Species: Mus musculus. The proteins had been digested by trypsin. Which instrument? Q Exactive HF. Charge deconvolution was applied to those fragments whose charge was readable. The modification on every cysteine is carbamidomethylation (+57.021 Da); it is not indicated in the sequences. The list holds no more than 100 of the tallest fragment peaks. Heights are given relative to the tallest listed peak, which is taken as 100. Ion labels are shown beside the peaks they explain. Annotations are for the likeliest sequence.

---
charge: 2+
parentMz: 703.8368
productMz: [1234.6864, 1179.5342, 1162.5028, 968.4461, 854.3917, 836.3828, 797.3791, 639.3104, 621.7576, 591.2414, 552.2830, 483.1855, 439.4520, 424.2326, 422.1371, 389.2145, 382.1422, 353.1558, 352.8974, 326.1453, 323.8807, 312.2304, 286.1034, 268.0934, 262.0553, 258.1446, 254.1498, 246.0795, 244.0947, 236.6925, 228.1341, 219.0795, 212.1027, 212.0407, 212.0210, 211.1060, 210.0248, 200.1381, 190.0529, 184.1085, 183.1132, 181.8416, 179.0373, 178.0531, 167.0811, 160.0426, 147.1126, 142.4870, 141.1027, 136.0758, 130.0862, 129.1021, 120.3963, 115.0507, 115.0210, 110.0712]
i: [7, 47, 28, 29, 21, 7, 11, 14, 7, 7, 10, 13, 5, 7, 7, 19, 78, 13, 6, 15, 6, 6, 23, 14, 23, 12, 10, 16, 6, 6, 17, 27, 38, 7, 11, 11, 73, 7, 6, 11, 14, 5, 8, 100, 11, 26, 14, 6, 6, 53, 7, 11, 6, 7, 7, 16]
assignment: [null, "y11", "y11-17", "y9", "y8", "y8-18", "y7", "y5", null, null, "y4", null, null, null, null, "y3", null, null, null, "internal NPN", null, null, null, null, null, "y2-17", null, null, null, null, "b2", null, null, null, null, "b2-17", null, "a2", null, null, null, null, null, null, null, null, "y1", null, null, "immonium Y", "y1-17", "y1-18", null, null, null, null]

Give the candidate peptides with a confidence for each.
- INPNNGGTSYNQK | 0.99

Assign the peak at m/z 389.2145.
That peak, m/z 389.2145, is y3: the last 3 residues (NQK), charge 1+.

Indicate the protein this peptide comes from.
Ig heavy chain V region AC38 205.12 (P06330), residues 51 to 63; the same sequence is also encoded elsewhere (other genes: 11).